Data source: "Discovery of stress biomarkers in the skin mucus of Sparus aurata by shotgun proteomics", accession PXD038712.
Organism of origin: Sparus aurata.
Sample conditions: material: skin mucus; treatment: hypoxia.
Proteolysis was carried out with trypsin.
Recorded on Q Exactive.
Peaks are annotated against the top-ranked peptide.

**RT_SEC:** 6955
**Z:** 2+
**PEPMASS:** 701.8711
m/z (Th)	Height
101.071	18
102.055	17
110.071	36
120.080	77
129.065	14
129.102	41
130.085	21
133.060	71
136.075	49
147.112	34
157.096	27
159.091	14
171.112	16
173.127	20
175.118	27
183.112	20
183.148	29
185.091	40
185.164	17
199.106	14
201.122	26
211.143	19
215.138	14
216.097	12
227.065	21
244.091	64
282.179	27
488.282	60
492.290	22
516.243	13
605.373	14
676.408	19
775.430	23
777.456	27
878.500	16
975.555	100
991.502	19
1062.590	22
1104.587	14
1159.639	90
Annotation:
y1 175.118
y4 492.290
y5 605.373
y6 676.408
y7 777.456
y8 878.500
y9 975.555
y9++ 488.282
y10 1062.590
y11 1159.639
b2 244.091
b2-NH3 227.065
a2 216.097
PS-CO internal 157.096
LG internal 171.112
PS internal 185.091
PT internal 199.106
immonium Q 101.071
immonium F 120.080
Shortlist:
1. DQPSPTTALGIFR (prob. 99%)
Modifications: none
Formula: C62H99N17O20
Calculated monoisotopic mass: 1401.7252 Da
Mass error: +1.7 ppm
Share of listed intensity explained: 56%
Bond coverage: 9 of 12
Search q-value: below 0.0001
Species: Sparus aurata
Measured neutral mass: 1401.728 Da
Residues the ladder does not order: D1-Q2, G10-F12